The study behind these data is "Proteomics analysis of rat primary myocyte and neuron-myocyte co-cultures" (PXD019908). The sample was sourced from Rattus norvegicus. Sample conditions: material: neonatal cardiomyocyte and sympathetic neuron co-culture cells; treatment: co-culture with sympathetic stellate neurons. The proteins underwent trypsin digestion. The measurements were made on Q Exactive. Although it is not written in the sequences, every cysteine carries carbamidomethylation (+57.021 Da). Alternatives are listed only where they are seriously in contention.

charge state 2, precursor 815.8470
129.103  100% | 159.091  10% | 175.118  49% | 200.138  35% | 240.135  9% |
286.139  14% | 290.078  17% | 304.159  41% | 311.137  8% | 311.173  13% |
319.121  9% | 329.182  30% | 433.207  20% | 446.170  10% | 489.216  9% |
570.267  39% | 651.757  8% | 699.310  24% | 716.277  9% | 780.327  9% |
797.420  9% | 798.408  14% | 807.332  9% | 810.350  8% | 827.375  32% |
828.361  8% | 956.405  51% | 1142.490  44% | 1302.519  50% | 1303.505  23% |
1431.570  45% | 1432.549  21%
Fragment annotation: 175.12 [y1] | 304.16 [y2] | 433.21 [y3] | 570.27 [y4] | 699.31 [y5] | 827.38 [y6] | 956.41 [y7] | 1142.49 [y8] | 1302.52 [y9] | 651.76 [y9^2+] | 1431.57 [y10] | 716.28 [y10^2+] | 780.33 [y11^2+] | 200.14 [b2] | 329.18 [b3] | 489.22 [b4] | 810.35 [y6-NH3] | 311.17 [b3-H2O] | 807.33 [precursor-NH3^2+] | 290.08 [int. EC] | 159.09 [immonium W]
Best match: AKECWEQEHEER
P(correct): 99%
Modified residues: only the fixed ones
Calculated monoisotopic mass: 1629.6842 Da
Precursor error: -2.9 ppm
Intensity explained: 71%
Cleavages seen: 11 of 11
Precursor neutral mass: 1629.679 Da
Residues the ladder does not order: none